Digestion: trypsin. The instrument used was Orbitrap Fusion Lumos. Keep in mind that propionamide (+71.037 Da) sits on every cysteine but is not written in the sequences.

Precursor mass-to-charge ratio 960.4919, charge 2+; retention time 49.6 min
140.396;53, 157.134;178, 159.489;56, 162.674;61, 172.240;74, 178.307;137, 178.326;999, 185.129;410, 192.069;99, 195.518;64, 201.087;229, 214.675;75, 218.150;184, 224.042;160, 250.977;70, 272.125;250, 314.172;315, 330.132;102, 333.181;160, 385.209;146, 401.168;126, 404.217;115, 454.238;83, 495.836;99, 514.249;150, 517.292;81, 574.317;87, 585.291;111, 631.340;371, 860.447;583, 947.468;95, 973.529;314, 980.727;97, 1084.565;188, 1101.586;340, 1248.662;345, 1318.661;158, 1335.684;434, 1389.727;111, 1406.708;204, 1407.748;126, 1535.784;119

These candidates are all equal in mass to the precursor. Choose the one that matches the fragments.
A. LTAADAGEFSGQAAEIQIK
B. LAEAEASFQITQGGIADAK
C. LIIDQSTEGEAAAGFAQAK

Option B: LAEAEASFQITQGGIADAK. Matches (b and y ions) = 0 for A, 18 for B and 1 for C.

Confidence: 99%
Peaks accounted for: 218.150 y2; 333.181 y3; 404.217 y4; 517.292 y5; 574.317 y6; 631.340 y7; 860.447 y9; 973.529 y10; 1101.586 y11; 1248.662 y12; 1335.684 y13; 1406.708 y14; 1535.784 y15; 185.129 b2; 314.172 b3; 385.209 b4; 514.249 b5; 585.291 b6; 1084.565 y11-NH3; 1318.661 y13-NH3; 1389.727 y14-NH3; 157.134 a2; 201.087 int. AE; 272.125 int. AEA; 330.132 int. EAE; 401.168 int. AEAE